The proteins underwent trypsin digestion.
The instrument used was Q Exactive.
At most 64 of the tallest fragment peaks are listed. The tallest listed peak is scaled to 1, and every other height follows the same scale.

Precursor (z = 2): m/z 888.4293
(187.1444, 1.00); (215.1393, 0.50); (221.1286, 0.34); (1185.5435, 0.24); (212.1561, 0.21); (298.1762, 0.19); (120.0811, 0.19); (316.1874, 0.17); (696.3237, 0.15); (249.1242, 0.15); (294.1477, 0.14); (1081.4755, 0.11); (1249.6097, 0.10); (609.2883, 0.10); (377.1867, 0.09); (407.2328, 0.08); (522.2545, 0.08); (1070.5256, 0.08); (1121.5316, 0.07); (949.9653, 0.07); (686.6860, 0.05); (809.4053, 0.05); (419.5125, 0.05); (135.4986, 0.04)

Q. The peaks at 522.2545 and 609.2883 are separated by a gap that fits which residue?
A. The spacing of 87.0338 matches serine (S), whose residue mass is 87.0320.

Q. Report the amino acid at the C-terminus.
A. That is lysine (K).

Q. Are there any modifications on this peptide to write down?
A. Yes. Present: oxidation on M14.

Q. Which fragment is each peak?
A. y2 294.15, y3 407.23, y4 522.25, y5 609.29, y6 696.32, y7 809.41, y9 1070.53, y10 1185.54, b2 215.14, b3 316.19, y11-CH4SO 1249.61, b3-H2O 298.18, a2 187.14, TF-CO internal 221.13, TF internal 249.12, imm(F) 120.08

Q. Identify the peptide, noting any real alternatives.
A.
#1 TITFQDFNLSSDLM(+15.99)K | 99%

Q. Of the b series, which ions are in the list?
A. b2 and b3.

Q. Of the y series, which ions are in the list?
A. y2, y3, y4, y5, y6, y7, y9 and y10.